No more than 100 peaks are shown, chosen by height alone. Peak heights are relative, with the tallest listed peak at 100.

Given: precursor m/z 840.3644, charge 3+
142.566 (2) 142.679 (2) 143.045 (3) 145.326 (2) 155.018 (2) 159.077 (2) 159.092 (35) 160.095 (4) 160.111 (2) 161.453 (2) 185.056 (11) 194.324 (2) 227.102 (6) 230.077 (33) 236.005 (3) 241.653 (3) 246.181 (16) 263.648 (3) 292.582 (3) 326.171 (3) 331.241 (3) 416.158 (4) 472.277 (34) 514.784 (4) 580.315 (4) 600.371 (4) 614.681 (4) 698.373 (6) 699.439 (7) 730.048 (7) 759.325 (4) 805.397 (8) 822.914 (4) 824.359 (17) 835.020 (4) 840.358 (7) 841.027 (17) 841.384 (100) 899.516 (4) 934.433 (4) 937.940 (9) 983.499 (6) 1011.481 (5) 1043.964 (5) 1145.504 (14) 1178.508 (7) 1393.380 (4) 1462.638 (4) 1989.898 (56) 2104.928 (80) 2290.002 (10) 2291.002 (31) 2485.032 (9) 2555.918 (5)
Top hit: DNWDDDDDENKEEAEVKPEVK
Estimated probability: 0.90
Elemental formula: C104H155N27O46
Error: +3.7 ppm
Backbone bonds with an ion: 8 of 20
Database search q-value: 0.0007
Order not fixed by the main ion series: D1-N2, D4-E12, A14-E15, P18-E19, V20-K21
Peak identities: 246.181 (y2); 472.277 (y4); 600.371 (y5); 699.439 (y6); 899.516 (y8); 514.784 (y9²⁺); 2290.002 (y19); 1145.504 (y19²⁺); 230.077 (b2); 416.158 (b3); 840.358 (parent³⁺); 326.171 (internal PEV); 159.092 (immonium W); 160.095 (immonium W isotope)

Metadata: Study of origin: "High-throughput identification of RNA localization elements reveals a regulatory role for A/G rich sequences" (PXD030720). This one is from Mus musculus. Protein cleavage by trypsin. MS instrument: Q Exactive HF. Fragments with a clear isotope pattern were recalculated as singly charged ions.